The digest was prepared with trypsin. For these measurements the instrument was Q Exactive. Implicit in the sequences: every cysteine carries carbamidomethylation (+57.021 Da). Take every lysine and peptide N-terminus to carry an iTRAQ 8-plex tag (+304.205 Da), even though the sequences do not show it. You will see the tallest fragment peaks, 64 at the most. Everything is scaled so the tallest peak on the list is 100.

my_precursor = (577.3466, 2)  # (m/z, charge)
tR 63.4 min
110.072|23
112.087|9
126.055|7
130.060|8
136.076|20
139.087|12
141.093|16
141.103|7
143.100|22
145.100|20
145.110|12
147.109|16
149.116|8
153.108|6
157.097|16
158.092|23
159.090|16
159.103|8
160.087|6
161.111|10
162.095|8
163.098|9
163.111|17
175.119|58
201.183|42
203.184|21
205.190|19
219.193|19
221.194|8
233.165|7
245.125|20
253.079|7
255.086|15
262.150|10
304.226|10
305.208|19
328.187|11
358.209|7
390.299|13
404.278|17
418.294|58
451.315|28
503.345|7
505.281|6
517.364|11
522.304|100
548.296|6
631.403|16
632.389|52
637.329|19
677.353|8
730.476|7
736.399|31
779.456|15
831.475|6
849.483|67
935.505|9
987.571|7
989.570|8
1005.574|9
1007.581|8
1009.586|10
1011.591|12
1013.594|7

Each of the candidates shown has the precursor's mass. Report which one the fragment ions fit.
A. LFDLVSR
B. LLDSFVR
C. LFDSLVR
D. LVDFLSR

D, LVDFLSR. Matches among the b and y ions: 4 for A, 3 for B, 3 for C and 9 for D.

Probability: 0.99
Ion assignments:
  112.087 immonium R-NH3
  158.092 y1-NH3
  175.119 y1
  245.125 y2-NH3
  262.150 y2
  358.209 y3-NH3
  390.299 a1
  418.294 b1
  505.281 y4-NH3
  517.364 b2
  522.304 y4
  632.389 b3
  637.329 y5
  736.399 y6
  779.456 b4